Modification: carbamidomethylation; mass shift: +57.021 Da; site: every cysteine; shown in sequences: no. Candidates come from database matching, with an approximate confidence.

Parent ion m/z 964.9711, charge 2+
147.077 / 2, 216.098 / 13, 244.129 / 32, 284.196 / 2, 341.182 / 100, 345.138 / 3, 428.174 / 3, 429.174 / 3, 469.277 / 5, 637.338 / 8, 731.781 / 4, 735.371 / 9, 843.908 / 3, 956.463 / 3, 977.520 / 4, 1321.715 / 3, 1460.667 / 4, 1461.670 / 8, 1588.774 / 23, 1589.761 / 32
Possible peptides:
- SQETYETLK[GG]HEKPPQ - confident, 99%
Mods: a diglycine remnant of ubiquitin on K9; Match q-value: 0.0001; Protein's organism: Mus musculus
Fragment annotation:
341.182 → y3
244.129 → y2
1588.774 → b12
216.098 → b2
735.371 → y6
637.338 → internal K[GG]HEK
469.277 → y4
977.520 → y7
1460.667 → b11
345.138 → b3
956.463 → parent-NH3++
428.174 → b4-H2O
147.077 → y1

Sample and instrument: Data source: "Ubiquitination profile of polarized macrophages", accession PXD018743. Taxon: Mus musculus. Sample conditions: material: macrophages; treatment: interleukin-4; extract: K-ε-GG ubiquitin remnant peptide enrichment. The digestion used trypsin. Spectra from Q Exactive, fragmentation method HCD.